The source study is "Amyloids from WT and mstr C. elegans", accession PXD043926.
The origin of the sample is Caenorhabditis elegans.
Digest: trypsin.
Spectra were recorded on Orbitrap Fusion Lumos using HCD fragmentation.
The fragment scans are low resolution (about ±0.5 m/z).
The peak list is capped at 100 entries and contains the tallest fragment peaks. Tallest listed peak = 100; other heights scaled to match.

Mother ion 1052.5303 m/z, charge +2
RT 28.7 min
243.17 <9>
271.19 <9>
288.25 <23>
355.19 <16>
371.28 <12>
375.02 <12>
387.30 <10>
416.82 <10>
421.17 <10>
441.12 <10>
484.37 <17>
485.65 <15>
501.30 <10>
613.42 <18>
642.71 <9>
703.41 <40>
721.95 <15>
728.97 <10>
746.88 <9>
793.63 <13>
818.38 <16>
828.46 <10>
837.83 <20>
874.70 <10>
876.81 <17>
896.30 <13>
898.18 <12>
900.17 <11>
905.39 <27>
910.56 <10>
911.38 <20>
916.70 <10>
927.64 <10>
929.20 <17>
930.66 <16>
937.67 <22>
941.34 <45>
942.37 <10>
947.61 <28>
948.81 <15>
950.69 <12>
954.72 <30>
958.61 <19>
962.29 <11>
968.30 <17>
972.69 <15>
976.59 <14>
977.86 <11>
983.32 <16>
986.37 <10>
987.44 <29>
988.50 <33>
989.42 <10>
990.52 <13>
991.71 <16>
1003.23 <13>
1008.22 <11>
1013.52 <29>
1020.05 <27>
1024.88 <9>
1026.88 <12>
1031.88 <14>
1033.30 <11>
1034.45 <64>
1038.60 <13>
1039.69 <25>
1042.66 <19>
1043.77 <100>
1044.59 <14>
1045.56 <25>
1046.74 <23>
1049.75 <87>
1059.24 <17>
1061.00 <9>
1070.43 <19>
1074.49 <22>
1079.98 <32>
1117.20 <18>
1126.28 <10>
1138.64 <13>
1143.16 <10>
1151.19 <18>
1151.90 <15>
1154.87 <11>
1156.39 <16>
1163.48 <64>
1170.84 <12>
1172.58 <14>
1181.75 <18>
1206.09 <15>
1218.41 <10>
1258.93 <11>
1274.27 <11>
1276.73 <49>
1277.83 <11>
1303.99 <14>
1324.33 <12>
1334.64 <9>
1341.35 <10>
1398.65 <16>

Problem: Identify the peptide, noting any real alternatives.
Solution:
1. KLLEESQLESEDAMNVLR	near certain, 99%

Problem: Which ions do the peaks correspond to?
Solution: 271.19: y2-NH3, 288.25: y2, 355.19: b3, 387.30: y3, 484.37: b4, 501.30: y4, 613.42: b5, 703.41: y6, 818.38: y7, 828.46: b7, 941.34: b8, 942.37: b8 isotope, 947.61: y8, 988.50: y17^2+, 1034.45: y9, 1043.77: p-H2O^2+, 1163.48: y10, 1276.73: y11, 1277.83: y11 isotope

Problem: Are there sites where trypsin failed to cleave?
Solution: The number of missed sites is 1: after K1.

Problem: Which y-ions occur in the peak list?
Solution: y2, y3, y4, y6, y7, y8, y9, y10, y11 and y17.

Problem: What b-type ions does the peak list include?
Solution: b3, b4, b5, b7 and b8.

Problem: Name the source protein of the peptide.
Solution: Paramyosin (unc-15, P10567), residues 103 to 120.